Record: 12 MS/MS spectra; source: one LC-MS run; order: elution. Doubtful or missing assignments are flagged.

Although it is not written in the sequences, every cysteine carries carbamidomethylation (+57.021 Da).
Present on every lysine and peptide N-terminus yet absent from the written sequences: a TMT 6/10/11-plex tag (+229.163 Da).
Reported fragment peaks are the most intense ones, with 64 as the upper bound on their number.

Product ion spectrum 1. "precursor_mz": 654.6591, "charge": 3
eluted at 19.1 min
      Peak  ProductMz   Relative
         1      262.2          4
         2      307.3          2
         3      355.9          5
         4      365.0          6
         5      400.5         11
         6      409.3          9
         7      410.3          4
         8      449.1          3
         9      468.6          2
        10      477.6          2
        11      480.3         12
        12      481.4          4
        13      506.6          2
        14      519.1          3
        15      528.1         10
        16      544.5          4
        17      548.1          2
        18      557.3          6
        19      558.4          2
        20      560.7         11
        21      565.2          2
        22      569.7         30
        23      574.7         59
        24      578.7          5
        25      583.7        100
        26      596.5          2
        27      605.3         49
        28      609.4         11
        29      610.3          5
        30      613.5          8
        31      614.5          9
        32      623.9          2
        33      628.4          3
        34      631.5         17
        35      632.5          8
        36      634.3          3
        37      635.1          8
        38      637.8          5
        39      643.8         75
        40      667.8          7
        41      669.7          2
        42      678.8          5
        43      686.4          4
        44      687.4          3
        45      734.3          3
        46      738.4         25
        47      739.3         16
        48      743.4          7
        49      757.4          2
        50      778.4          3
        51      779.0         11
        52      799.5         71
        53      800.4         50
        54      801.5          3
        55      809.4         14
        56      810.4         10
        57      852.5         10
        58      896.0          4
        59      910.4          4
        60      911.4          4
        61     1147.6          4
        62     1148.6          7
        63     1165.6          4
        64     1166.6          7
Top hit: no reliable match

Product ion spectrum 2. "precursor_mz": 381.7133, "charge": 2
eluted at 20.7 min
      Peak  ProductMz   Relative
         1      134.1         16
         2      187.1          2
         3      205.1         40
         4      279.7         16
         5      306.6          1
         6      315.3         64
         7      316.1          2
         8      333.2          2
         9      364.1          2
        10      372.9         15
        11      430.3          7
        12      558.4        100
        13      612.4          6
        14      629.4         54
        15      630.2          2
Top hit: no confident match

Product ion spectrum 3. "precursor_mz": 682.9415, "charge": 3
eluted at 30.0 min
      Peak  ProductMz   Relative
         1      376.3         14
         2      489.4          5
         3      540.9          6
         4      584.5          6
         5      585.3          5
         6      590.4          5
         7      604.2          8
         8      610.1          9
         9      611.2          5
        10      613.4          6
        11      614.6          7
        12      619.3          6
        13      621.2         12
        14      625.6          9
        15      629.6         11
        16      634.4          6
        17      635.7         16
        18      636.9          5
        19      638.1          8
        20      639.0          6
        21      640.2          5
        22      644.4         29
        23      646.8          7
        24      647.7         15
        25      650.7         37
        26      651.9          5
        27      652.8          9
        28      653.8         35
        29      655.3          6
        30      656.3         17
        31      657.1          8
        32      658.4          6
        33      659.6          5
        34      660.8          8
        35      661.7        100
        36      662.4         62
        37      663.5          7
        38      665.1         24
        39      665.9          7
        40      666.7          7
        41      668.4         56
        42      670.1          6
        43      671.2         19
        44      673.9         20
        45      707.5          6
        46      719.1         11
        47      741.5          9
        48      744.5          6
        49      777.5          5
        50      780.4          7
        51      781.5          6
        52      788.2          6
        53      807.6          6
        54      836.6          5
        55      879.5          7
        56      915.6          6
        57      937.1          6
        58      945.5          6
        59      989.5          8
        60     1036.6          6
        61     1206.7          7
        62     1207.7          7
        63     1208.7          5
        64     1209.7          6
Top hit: none found

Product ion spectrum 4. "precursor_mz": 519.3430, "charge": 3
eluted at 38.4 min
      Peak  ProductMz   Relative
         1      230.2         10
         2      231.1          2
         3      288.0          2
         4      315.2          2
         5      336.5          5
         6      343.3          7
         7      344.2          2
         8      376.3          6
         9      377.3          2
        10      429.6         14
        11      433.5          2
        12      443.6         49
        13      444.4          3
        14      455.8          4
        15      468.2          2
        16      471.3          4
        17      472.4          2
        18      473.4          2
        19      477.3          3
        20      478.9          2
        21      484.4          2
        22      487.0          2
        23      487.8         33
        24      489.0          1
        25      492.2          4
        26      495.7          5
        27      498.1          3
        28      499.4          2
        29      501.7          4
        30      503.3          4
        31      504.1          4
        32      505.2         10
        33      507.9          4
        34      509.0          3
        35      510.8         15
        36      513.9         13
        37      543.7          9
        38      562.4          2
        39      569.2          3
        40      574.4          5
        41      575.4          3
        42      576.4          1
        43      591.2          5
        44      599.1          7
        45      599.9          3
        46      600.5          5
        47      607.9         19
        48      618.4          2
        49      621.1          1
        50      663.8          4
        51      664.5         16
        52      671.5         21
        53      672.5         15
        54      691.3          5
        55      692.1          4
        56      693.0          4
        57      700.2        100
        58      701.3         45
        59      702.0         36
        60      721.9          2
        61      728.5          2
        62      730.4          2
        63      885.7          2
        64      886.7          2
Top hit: LQGKPPTK (75%)
What each peak is:
315.2,a1
336.5,y4^2+
343.3,b1
376.3,y1
377.3,y1 13C
443.6,b4^2+
471.3,b2
477.3,y2
543.7,y6^2+
574.4,y3
607.9,y7^2+
671.5,y4
885.7,b4

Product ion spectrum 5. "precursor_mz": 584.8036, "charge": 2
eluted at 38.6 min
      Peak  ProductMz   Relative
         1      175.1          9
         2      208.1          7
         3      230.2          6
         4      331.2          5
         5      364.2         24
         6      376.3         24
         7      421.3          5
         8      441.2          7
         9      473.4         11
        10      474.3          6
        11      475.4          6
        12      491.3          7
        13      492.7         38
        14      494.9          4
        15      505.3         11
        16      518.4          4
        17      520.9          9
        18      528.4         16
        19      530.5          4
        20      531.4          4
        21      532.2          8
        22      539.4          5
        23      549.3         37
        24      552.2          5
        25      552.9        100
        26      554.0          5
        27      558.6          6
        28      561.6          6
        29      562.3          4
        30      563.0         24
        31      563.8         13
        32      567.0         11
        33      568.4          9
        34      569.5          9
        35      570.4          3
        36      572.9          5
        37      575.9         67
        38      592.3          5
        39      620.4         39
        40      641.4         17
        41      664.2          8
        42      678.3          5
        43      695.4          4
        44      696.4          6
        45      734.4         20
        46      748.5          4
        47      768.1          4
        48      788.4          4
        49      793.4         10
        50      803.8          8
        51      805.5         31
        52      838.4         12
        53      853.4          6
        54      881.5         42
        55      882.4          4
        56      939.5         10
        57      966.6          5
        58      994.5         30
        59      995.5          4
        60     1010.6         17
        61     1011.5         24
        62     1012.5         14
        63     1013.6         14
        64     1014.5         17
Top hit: TCENFIR (90%)
Mods: only the fixed ones | Molecular formula: C47[13C]4H82N13[15N]O15S | Precursor error: +1.5 ppm | Matched intensity: 35% | Protein's organism: Homo sapiens
What each peak is:
175.1,y1
331.2,b1
473.4,b2-18
491.3,b2
531.4,y4-18
549.3,y4
575.9,precursor-18^2+
592.3,a3
620.4,b3
678.3,y5
734.4,b4
838.4,y6
853.4,a5
881.5,b5
882.4,b5 13C
966.6,a6
994.5,b6
995.5,b6 13C

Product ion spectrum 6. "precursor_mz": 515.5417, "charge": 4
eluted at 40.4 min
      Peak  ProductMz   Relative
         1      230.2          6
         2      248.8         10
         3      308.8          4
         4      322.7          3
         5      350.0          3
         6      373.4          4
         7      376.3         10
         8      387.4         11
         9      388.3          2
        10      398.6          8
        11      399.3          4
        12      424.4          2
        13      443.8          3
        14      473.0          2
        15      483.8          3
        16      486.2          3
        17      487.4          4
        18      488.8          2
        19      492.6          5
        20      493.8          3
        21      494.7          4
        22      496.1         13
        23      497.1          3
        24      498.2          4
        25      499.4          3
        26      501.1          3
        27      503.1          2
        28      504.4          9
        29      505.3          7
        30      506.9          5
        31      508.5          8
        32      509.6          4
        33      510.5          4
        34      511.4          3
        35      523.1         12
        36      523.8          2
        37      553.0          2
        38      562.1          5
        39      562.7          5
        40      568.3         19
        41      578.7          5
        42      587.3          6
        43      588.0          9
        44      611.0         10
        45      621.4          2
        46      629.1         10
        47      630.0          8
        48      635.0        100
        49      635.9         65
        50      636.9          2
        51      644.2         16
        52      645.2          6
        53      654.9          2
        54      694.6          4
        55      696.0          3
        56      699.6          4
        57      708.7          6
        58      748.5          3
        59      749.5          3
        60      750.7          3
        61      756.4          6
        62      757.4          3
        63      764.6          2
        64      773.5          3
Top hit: no reliable match

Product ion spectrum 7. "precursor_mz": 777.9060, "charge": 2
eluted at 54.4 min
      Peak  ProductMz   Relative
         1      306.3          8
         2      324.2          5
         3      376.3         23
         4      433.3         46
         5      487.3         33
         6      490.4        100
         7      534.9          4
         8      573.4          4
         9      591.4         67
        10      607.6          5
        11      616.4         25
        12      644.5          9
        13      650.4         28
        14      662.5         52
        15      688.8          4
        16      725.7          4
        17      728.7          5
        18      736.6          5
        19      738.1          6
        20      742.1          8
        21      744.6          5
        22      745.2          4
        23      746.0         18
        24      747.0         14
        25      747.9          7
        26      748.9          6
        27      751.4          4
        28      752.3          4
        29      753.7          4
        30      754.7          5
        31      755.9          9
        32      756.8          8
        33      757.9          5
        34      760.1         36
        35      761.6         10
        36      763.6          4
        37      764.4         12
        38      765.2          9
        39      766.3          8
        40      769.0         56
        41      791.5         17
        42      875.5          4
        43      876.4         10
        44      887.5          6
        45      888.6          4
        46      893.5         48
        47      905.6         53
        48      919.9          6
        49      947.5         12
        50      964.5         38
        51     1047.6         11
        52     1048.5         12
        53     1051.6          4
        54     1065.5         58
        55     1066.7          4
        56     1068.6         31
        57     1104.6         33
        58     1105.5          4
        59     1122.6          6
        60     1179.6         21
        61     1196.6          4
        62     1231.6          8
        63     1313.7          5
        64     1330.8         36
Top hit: no confident match

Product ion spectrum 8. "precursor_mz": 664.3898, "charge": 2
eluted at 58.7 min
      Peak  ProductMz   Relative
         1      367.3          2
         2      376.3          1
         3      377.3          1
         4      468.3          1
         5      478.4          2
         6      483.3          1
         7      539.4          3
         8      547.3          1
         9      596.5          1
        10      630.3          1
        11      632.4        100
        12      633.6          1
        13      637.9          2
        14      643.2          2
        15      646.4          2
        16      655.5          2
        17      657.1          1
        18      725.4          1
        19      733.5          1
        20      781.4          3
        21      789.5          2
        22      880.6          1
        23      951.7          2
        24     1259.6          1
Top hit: M[Oxidation]AVIEYK (90%)
Mods: oxidation on M1 | Molecular formula: C55[13C]8H104N10[15N]2O16S | Precursor error: +2.1 ppm | Matched intensity: 84% | Protein's organism: Homo sapiens
What each peak is:
376.3,y1
539.4,y2
547.3,b3
632.4,a4
655.5,precursor-18^2+
781.4,y4
789.5,b5
951.7,y6

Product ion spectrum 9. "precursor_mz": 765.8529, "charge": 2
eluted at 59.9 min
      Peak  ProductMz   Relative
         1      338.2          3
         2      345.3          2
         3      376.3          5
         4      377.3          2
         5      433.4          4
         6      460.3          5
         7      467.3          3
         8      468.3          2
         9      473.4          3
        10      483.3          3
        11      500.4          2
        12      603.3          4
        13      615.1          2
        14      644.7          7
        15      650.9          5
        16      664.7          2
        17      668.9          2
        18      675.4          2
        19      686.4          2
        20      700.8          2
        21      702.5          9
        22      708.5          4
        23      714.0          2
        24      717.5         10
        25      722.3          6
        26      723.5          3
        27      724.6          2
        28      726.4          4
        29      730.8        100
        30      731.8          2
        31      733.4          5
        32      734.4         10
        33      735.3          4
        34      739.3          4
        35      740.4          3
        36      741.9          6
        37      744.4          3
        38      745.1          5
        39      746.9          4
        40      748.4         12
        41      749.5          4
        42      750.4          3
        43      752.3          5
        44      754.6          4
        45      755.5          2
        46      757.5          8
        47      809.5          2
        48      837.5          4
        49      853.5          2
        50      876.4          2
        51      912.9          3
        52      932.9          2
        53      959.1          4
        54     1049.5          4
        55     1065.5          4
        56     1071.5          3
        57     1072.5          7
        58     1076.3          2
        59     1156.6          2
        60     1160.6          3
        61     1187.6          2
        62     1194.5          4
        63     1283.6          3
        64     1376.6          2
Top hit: unidentified

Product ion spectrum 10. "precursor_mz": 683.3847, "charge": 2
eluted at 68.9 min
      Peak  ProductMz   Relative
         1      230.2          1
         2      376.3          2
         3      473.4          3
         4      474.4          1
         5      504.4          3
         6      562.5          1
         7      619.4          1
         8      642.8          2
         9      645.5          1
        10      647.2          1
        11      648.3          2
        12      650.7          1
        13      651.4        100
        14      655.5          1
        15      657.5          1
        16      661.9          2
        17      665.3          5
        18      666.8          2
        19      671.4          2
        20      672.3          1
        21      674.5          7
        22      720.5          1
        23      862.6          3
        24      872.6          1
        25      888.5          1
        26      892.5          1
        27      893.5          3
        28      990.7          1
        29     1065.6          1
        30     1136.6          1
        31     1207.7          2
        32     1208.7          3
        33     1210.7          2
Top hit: none found

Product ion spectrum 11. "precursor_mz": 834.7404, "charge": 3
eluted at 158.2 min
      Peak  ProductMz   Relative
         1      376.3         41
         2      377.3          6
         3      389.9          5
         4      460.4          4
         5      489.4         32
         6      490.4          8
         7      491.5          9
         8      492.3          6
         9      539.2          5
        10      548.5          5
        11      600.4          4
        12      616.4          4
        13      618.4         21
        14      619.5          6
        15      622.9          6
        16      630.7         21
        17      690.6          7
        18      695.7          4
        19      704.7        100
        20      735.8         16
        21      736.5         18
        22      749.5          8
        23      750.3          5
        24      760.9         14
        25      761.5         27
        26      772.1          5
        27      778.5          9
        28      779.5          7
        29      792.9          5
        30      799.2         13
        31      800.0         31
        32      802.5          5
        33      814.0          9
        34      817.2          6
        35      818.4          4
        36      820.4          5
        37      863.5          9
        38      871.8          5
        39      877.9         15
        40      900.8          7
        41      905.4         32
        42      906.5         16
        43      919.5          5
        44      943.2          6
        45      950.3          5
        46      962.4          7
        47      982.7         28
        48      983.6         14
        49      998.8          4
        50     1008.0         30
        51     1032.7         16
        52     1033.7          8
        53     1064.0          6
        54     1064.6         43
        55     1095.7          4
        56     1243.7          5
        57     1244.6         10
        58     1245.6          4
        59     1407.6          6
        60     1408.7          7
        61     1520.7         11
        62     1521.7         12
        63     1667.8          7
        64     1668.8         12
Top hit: no reliable match

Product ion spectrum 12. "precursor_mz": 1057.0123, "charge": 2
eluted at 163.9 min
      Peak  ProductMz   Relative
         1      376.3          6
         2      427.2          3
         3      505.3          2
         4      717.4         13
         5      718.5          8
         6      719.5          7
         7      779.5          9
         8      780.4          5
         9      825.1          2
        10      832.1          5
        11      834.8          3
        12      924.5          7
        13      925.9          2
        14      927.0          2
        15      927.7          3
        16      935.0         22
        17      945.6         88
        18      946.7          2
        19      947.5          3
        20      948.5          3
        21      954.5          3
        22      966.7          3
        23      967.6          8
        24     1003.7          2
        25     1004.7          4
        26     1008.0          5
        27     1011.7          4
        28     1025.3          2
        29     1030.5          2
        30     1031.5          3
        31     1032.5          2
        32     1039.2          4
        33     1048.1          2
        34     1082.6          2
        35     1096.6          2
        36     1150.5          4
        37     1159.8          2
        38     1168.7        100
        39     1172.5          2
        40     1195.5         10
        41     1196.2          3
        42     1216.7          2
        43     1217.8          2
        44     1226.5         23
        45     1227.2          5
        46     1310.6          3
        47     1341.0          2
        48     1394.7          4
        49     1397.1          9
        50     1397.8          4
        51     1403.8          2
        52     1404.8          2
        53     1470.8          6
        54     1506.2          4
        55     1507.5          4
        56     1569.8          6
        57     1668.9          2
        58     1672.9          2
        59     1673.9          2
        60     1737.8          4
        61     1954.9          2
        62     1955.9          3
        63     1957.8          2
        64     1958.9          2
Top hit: no confident match

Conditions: The sample is from Homo sapiens. Sample conditions: run type: fraction series; strain: Jurkat; material: cells; health: T-cell acute lymphoblastic leukemia cell line; time: 4 hours; tmt channels: vehicle (DMSO) x3, ALV1 1 µM, ALV2 1 µM; fraction: 23. Digest: trypsin. These are CID spectra acquired on Orbitrap Fusion Lumos. Fragment m/z values are accurate only to about 0.5.